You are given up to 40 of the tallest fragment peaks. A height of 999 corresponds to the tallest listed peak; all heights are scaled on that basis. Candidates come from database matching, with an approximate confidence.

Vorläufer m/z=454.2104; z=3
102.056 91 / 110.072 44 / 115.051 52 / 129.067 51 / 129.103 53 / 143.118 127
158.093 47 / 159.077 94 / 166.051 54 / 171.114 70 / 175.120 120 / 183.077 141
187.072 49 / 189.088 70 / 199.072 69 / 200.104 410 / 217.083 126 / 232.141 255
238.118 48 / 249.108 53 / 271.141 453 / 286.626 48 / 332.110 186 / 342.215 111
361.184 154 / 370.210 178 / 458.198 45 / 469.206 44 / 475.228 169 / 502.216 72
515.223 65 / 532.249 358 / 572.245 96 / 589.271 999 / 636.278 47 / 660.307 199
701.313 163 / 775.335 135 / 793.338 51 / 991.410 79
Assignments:
175.12	y1
232.14	y2
361.18	y3
475.23	y4
238.12	y4²⁺
532.25	y5
589.27	y6
660.31	y7
775.34	y8
991.41	y10
200.10	b2
271.14	b3
370.21	b4
701.31	b7
158.09	y1-NH3
458.20	y4-NH3
515.22	y5-NH3
572.25	y6-NH3
286.63	y6-NH3²⁺
183.08	b2-NH3
342.22	a4
115.05	internal GG
129.07	internal AG
143.12	internal AV-CO
159.08	internal DA-CO
171.11	internal AV
187.07	internal DA
189.09	internal SE-CO
199.07	internal SE-H2O
217.08	internal SE
332.11	internal SED
102.06	imm(E)
Proposed sequence: AQAVSEDAGGNEGR
Match probability: 99%
Chemical formula: C52H85N19O24; Theoretical neutral mass: 1359.6015 Da; Error: +5.8 ppm; Matched intensity: 93%; From protein: Eukaryotic translation initiation factor 3 subunit B (EIF3B, P55884); Location: 121-134; Neutral mass: 1359.609 Da

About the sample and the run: The sample derives from Homo sapiens. The sample was digested using trypsin. Note that fragmentation was by HCD.